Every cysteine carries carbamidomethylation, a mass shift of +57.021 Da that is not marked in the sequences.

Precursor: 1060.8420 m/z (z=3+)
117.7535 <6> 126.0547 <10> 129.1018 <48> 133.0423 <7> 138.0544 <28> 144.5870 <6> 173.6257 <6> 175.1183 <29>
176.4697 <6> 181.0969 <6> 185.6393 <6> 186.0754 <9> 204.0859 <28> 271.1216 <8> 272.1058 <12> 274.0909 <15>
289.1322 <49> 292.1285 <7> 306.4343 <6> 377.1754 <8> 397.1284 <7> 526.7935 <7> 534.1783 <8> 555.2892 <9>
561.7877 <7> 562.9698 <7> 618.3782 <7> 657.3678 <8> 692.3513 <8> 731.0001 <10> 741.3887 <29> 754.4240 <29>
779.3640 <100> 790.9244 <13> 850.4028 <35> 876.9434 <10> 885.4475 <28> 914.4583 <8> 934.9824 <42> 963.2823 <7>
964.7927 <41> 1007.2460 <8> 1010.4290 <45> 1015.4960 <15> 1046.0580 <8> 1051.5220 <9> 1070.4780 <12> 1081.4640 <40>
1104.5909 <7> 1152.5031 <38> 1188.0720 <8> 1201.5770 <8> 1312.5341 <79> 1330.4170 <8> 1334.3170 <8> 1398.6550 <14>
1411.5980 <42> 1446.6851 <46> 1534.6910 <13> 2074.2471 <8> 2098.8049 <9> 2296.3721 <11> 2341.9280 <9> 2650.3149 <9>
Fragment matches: y1 +R 175.1183 | y3 +SD 377.1754 | y7 779.3640 | y8 +A 850.4028 | y9 +C 1010.4290 | y10 +A 1081.4640 | y11 +A 1152.5031 | y12 +C 1312.5341 | y13 +V 1411.5980 | y29 2+ 1446.6851 | y29 3+ 964.7927 | b2 +KC 289.1322 | b9 914.4583 | b18 2+ 885.4475 | b19 2+ +V 934.9824 | b24 2+ 1201.5770 | b2-H2O 271.1216 | b2-NH3 272.1058 | b11-NH3 2+ 561.7877 | b18-NH3 2+ 876.9434 | internal PPGFGV 555.2892 | immonium C(cam) 133.0423
Top hit: KCPPGFGVAKPGTATSNVVCAACAPGTFSDR
Estimated confidence: strong
Molecular formula: C135H214N40O43S3
Error: +2.9 ppm
Cleavages seen: 11 of 30
Protein match: TNF receptor superfamily member 1B (TNFRSF1B, F6PQ32)
Taxon: Equus caballus
Precursor neutral mass: 3179.504 Da
Order not fixed by the main ion series: K1-C2, P3-A9, K10-V18, P25-F28, S29-D30

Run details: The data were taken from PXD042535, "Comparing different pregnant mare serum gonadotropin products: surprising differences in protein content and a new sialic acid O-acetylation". organism=Equus caballus. Enzymatic digestion was performed using trypsin. Data were collected on Q Exactive.